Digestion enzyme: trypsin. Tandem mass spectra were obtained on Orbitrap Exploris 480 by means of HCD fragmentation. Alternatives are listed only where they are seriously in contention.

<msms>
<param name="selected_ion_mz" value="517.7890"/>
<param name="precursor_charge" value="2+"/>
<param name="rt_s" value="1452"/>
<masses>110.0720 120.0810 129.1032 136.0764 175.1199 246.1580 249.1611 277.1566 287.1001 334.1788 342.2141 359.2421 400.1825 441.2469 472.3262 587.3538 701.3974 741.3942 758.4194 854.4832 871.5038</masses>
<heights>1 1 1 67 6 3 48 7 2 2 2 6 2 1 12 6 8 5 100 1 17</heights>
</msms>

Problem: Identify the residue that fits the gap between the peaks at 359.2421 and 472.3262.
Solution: The separation is 113.0841, consistent with leucine or isoleucine (L/I) at residue mass 113.0841.

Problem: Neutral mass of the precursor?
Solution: Neutral mass: 1033.563 Da; formula: (m/z − 1.00728) × 2.

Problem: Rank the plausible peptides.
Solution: YLGNDILAR - confident

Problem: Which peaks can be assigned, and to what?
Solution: 136.0764 -> imm Y; 175.1199 -> y1; 246.1580 -> y2; 249.1611 -> a2; 277.1566 -> b2; 287.1001 -> internal GND; 334.1788 -> b3; 342.2141 -> y3-NH3; 359.2421 -> y3; 400.1825 -> internal LGND; 472.3262 -> y4; 587.3538 -> y5; 701.3974 -> y6; 741.3942 -> y7-NH3; 758.4194 -> y7; 854.4832 -> y8-NH3; 871.5038 -> y8

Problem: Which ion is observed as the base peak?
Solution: For m/z 758.4194, the assignment is y7: the last 7 residues (GNDILAR), charge 1+.

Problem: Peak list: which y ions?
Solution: y1, y2, y3, y4, y5, y6, y7 and y8.

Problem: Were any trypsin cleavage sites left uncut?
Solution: No missed sites.